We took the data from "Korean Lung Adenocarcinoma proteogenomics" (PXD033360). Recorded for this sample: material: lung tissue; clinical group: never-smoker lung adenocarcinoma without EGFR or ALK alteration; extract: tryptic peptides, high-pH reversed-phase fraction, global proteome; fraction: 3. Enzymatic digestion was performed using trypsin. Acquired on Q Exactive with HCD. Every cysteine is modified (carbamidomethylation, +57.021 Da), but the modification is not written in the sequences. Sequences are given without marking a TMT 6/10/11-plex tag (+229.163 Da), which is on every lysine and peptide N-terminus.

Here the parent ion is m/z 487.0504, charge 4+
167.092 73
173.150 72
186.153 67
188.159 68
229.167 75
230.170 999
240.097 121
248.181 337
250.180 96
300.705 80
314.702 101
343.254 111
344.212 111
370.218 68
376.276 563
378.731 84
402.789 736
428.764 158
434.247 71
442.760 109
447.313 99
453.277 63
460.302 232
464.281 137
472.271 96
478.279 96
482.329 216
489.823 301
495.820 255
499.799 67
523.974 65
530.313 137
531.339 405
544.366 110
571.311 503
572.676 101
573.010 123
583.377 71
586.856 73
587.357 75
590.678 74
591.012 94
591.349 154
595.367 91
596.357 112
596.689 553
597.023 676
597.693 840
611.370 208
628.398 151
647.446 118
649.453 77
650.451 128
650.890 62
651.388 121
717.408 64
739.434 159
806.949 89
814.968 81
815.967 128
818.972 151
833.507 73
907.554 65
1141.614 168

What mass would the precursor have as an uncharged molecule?
Result 1944.172 Da; calc: (m/z − 1.00728) × 4.

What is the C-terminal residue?
Lysine, symbol K.

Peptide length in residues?
Length: 11 residues.

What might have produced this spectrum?
LREQQAADAKK (confidence 98%)

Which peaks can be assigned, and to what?
ion	m/z
whole tag	230.170
b2^2+	250.180
b3^2+	314.702
b1	343.254
b4-NH3^2+	370.218
y1	376.276
b4^2+	378.731
y3^2+	402.789
b5-NH3^2+	434.247
b5^2+	442.760
y4^2+	460.302
b6^2+	478.279
b2-NH3	482.329
y5^2+	495.820
b10^3+	523.974
y6^2+	531.339
b8^2+	571.311
y7-NH3^2+	586.856
y7-NH3^2+ iso1	587.357
y7^2+	595.367
b3-NH3	611.370
b3	628.398
y8-NH3^2+	650.890
b4-NH3	739.434
b8	1141.614

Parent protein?
ADP-ribosylation factor GTPase-activating protein 2 (ARFGAP2, Q8N6H7), residues 254 to 264.